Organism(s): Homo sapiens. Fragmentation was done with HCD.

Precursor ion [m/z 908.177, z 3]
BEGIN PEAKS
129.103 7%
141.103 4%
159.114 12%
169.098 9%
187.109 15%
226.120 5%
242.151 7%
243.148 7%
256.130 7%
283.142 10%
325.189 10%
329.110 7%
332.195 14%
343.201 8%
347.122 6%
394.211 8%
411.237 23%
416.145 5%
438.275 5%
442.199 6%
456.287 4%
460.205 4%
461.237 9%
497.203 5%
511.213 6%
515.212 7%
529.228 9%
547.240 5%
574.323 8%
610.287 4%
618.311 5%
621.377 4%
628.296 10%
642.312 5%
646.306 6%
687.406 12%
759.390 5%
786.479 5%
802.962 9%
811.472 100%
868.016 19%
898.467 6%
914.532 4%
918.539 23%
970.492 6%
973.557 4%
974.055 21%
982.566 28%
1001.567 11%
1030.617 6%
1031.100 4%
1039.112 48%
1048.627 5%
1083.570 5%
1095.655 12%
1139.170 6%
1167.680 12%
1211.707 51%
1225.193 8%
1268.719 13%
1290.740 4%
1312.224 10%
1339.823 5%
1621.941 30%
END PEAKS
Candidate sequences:
* VSSDGSILQTIPANKPLSQVLLEGQK - 0.99
Modifications: none
Chemical formula: C119H204N32O40
Theoretical neutral mass: 2721.4913 Da
Share of listed intensity explained: 85%
Cleavages seen: 19 of 25
Protein: E3 ubiquitin-protein ligase CBL-C (CBLC, Q9ULV8)
Order not shown by the fragments: P12-K15, P16-L17, G24-K26
Labelled peaks: y15++ = 811.472; y11 = 1211.707; y19++ = 1039.112; y15 = 1621.941; y18++ = 982.566; PANK internal = 411.237; y17++ = 918.539; y18-NH3++ = 974.055; y16++ = 868.016; b2 = 187.109; y3 = 332.195; y24++ = 1268.719; a2 = 159.114; y20++ = 1095.655; y22++ = 1167.680; y6 = 687.406; y9 = 1001.567; y25++ = 1312.224; PAN internal = 283.142; LQT-H2O internal = 325.189; b7-H2O = 628.296; b2-H2O = 169.098; y15-NH3++ = 802.962; y4 = 461.237; y5 = 574.323; LQT internal = 343.201; y23++ = 1225.193; y1-H2O = 129.103; NK internal = 243.148; b6-H2O = 515.212; b3-H2O = 256.130; LQ internal = 242.151; b7 = 646.306; SSDG internal = 347.122; y21++ = 1139.170; b10-H2O = 970.492; a7 = 618.311; y7 = 786.479; b11-H2O = 1083.570; b8 = 759.390; y18-H2O++ = 973.557; PANKPL internal = 621.377; y8 = 914.532; ILQT internal = 456.287